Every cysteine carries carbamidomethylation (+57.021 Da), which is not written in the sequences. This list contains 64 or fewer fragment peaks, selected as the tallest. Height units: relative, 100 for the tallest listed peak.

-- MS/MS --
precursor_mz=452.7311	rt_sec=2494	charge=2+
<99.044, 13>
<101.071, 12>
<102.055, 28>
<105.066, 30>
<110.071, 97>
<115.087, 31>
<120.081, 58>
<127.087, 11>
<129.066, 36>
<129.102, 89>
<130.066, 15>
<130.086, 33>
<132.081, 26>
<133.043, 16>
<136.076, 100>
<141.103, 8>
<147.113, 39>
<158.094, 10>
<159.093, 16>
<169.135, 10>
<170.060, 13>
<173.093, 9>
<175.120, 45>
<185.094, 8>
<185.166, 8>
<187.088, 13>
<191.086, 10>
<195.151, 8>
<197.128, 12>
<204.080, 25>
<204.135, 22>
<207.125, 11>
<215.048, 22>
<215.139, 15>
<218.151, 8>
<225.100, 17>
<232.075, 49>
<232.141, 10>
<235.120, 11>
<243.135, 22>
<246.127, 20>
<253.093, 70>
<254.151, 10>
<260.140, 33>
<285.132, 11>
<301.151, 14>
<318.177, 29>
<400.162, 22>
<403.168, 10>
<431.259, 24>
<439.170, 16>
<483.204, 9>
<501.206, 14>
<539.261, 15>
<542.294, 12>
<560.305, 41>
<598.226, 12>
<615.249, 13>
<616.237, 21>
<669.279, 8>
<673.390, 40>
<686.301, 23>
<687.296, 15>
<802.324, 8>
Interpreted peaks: y1 +K at 147.113 | y2 +G at 204.135 | y3 +N at 318.177 | y4 +L at 431.259 | y5 +E at 560.305 | y6 +I at 673.390 | b2 +AC at 232.075 | y1-H2O at 129.102 | y1-NH3 at 130.086 | y3-NH3 at 301.151 | y5-H2O at 542.294 | a2 at 204.080 | int. CIE at 403.168 | imm E at 102.055 | imm C(cam) at 133.043
Hits: {"ACIELNGK": "near certain, 99%"}
Formula: C37H65N11O13S; Monoisotopic mass: 903.4484 Da; Error: -0.8 ppm; Matched intensity: 31%; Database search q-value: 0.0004; Observed mass: 903.448 Da; Order not shown by the fragments: A1-C2

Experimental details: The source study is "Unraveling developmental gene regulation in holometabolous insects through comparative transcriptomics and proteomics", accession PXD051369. The origin of the sample is Bombyx mori. The sample: material: whole animal; time: egg, freshly laid (white); stage: egg. The digesting enzyme was trypsin. MS/MS on Orbitrap Exploris 480, fragmentation by HCD.